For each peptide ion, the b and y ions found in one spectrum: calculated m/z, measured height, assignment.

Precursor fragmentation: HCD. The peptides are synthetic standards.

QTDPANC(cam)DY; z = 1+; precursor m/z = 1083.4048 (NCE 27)
{230.114, 20} b(2) | {345.140, 40} b(3) | {442.193, 20} b(4) | {457.139, 80} y(3) | {513.230, 100} b(5) | {571.182, 130} y(4) |
{627.273, 140} b(6) | {642.219, 20} y(5) | {739.272, 999} y(6) | {787.304, 120} b(7) | {854.299, 190} y(7) | {902.331, 80} b(8) |
{955.346, 10} y(8)

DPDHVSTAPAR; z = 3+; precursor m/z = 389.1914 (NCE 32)
{172.108, 320} y(3) 2+ | {175.119, 430} y(1) | {207.627, 20} y(4) 2+ | {213.087, 20} b(2) | {246.156, 220} y(2) | {326.140, 20} b(6) 2+ |
{343.209, 999} y(3) | {414.246, 200} y(4) | {419.730, 10} y(8) 2+ | {465.173, 140} b(4) | {477.244, 10} y(9) 2+ | {515.294, 140} y(5) |
{564.241, 110} b(5) | {602.326, 200} y(6) | {651.273, 30} b(6) | {701.394, 80} y(7) | {752.321, 20} b(7)

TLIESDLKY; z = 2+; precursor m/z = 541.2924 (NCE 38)
{182.081, 120} y(1) | {215.139, 999} b(2) | {310.176, 649} y(2) | {328.223, 40} b(3) | {423.260, 200} y(3) | {457.266, 10} b(4) |
{538.287, 50} y(4) | {625.319, 160} y(5) | {754.362, 170} y(6) | {867.446, 200} y(7)

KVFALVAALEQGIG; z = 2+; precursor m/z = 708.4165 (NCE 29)
{189.123, 320} y(2) | {228.171, 60} b(2) | {246.145, 150} y(3) | {365.237, 80} b(7) 2+ | {374.203, 270} y(4) | {375.239, 70} b(3) |
{400.755, 140} b(8) 2+ | {446.276, 140} b(4) | {457.297, 160} b(9) 2+ | {503.246, 70} y(5) | {521.818, 140} b(10) 2+ | {559.360, 440} b(5) |
{585.848, 110} b(11) 2+ | {614.358, 889} b(12) 2+ | {616.330, 50} y(6) | {658.429, 709} b(6) | {670.900, 30} b(13) 2+ | {687.367, 50} y(7) |
{729.466, 390} b(7) | {758.404, 90} y(8) | {800.503, 709} b(8) | {857.473, 40} y(9) | {913.587, 669} b(9) | {1042.630, 490} b(10) |
{1170.688, 270} b(11) | {1227.710, 999} b(12)

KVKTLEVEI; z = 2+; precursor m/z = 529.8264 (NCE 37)
{132.102, 999} y(1) | {228.171, 230} b(2) | {261.145, 96} y(2) | {350.224, 58} b(6) 2+ | {356.266, 173} b(3) | {360.213, 38} y(3) |
{399.758, 96} b(7) 2+ | {457.313, 58} b(4) | {570.397, 211} b(5) | {699.440, 826} b(6) | {798.508, 557} b(7) | {831.482, 58} y(7) |
{927.551, 230} b(8)

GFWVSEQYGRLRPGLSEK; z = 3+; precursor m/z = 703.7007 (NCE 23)
{147.113, 100} y(1) | {205.097, 90} b(2) | {391.176, 290} b(3) | {490.245, 80} b(4) | {577.277, 20} b(5) | {630.346, 130} y(6) |
{702.391, 60} y(12) 2+ | {740.378, 60} b(12) 2+ | {766.913, 90} y(13) 2+ | {810.429, 999} y(14) 2+ | {834.378, 10} b(7) | {859.963, 899} y(15) 2+ |
{873.957, 30} b(15) 2+ | {917.473, 50} b(16) 2+ | {953.003, 709} y(16) 2+ | {981.995, 270} b(17) 2+

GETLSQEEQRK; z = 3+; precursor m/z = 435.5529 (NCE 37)
{147.113, 50} y(1) | {187.071, 420} b(2) | {216.140, 40} y(3) 2+ | {288.119, 60} b(3) | {303.214, 90} y(2) | {345.182, 20} y(5) 2+ |
{401.203, 110} b(4) | {409.212, 100} y(6) 2+ | {431.272, 360} y(3) | {452.728, 669} y(7) 2+ | {509.270, 150} y(8) 2+ | {559.794, 50} y(9) 2+ |
{560.315, 420} y(4) | {689.358, 739} y(5) | {817.416, 230} y(6) | {904.448, 999} y(7) | {1017.532, 20} y(8)

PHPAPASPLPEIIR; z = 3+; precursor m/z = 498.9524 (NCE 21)
{235.119, 50} b(2) | {250.634, 10} b(5) 2+ | {286.153, 20} b(6) 2+ | {314.195, 509} y(5) 2+ | {329.669, 60} b(7) 2+ | {378.195, 310} b(8) 2+ |
{401.287, 20} y(3) | {403.209, 40} b(4) | {419.263, 240} y(7) 2+ | {434.737, 120} b(9) 2+ | {462.779, 40} y(8) 2+ | {530.330, 30} y(4) |
{546.824, 20} y(10) 2+ | {571.299, 80} b(6) | {627.382, 999} y(5) | {630.869, 30} y(12) 2+ | {658.331, 270} b(7) | {740.466, 40} y(6) |
{837.519, 100} y(7) | {868.468, 180} b(9)

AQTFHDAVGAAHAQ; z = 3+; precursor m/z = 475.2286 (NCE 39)
{147.076, 420} y(1) | {200.103, 699} b(2) | {218.114, 440} y(2) | {249.127, 70} y(5) 2+ | {293.143, 10} b(5) 2+ | {301.151, 100} b(3) |
{327.172, 20} y(7) 2+ | {350.656, 40} b(6) 2+ | {355.172, 999} y(3) | {426.210, 360} y(4) | {488.733, 140} y(10) 2+ | {554.268, 599} y(6) |
{585.278, 40} b(5) | {653.337, 120} y(7) | {700.305, 160} b(6) | {724.374, 100} y(8) | {771.342, 90} b(7) | {839.401, 190} y(9) |
{870.410, 90} b(8) | {927.432, 20} b(9) | {976.460, 30} y(10) | {998.469, 10} b(10)

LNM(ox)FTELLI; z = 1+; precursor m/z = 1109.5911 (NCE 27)
{228.134, 90} b(2) | {375.170, 420} b(3) | {522.238, 180} b(4) | {623.286, 230} b(5) | {752.328, 829} b(6) | {865.412, 999} b(7) |
{978.496, 500} b(8)

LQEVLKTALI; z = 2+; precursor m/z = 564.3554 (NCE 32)
{132.102, 450} y(1) | {242.150, 999} b(2) | {245.186, 250} y(2) | {371.193, 450} b(3) | {406.747, 20} b(7) 2+ | {417.271, 30} y(4) |
{442.266, 140} b(8) 2+ | {470.261, 150} b(4) | {498.808, 400} b(9) 2+ | {545.366, 340} y(5) | {583.345, 80} b(5) | {658.450, 350} y(6) |
{711.440, 30} b(6) | {757.518, 210} y(7) | {812.488, 80} b(7) | {883.525, 220} b(8) | {886.561, 470} y(8) | {1014.619, 20} y(9)

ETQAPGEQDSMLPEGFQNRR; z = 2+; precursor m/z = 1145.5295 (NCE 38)
{175.119, 240} y(1) | {359.156, 140} b(3) | {430.193, 40} b(4) | {667.835, 999} y(11) 2+ | {725.349, 30} y(12) 2+ | {777.411, 190} y(6) |
{789.378, 170} y(13) 2+ | {930.937, 320} y(16) 2+ | {966.455, 130} y(17) 2+ | {1003.507, 140} y(8) | {1081.008, 130} y(19) 2+ | {1334.663, 90} y(11)

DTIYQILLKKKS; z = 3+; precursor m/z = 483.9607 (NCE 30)
{217.082, 240} b(2) | {234.145, 70} y(2) | {302.213, 10} y(5) 2+ | {330.166, 20} b(3) | {358.755, 20} y(6) 2+ | {362.240, 60} y(3) |
{415.297, 20} y(7) 2+ | {479.326, 160} y(8) 2+ | {490.335, 60} y(4) | {560.858, 999} y(9) 2+ | {603.419, 90} y(5) | {617.400, 519} y(10) 2+ |
{672.916, 20} b(11) 2+ | {716.503, 120} y(6) | {829.587, 130} y(7) | {957.646, 40} y(8)